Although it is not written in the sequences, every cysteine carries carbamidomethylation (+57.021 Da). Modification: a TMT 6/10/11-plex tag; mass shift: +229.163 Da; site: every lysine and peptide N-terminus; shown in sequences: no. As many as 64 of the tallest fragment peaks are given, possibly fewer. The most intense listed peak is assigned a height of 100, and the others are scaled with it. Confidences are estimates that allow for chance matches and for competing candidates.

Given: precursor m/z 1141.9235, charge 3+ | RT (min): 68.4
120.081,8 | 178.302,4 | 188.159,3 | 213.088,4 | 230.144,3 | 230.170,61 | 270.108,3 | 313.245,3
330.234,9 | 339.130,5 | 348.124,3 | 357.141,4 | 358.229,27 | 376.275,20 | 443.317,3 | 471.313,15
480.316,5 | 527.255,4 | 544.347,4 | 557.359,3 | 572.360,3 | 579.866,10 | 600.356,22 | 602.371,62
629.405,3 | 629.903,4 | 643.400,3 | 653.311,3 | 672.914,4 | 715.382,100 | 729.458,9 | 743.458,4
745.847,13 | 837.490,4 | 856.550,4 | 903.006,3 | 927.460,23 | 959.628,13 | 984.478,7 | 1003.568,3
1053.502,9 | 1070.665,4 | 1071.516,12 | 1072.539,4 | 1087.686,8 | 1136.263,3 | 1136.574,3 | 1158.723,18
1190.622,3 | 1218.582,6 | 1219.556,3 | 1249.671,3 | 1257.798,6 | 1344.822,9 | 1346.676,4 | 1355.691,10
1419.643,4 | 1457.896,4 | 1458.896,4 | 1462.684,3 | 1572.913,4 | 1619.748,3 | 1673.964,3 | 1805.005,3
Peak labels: 376.275: y(1) +K, 602.371: y(3) +PE, 959.628: y(4) +K, 480.316: y(4)(2+), 1087.686: y(5) +Q, 544.347: y(5)(2+), 1158.723: y(6) +A, 579.866: y(6)(2+), 1257.798: y(7) +V, 629.405: y(7)(2+), 1344.822: y(8) +S, 672.914: y(8)(2+), 1457.896: y(9) +L, 729.458: y(9)(2+), 1673.964: y(11) +TD, 837.490: y(11)(2+), 1805.005: y(12) +M, 903.006: y(12)(2+), 358.229: b(1) +Q, 471.313: b(2) +L, 600.356: b(3) +E, 715.382: b(4) +D, 927.460: b(6) +PD, 984.478: b(7) +G, 1071.516: b(8) +S, 1218.582: b(9) +F, 1419.643: b(11) +SN, 1619.748: b(13) +AE, 1070.665: y(5)-17, 1346.676: y(21)-17(2+), 1053.502: b(8)-18, 330.234: a(1), 443.317: a(2), 572.360: a(3), 213.088: int DP, 270.108: int PDG, 348.124: int MTD, 357.141: int PDGS, 557.359: int AQK, 120.081: imm. F, 230.170: cleaved tag, 629.903: y(7)(2+) isotope, 1458.896: y(9) isotope
Assignment: QLEDPDGSFSNAEMTDLSVAQKPEK [99%]
Modifications: only the fixed ones
Precursor error: +0.1 ppm
Intensity explained: 86%
Bonds covered: 19 of 24
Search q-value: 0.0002

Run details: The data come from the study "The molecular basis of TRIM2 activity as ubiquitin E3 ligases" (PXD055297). Species in the dataset: Homo sapiens and Mus musculus. Sample conditions: method: TMT isobaric labelling, high pH reversed-phase fractionation, nanoLC-MS/MS DDA; fraction: fraction 10. The digesting enzyme was trypsin. How were the ions fragmented? By HCD.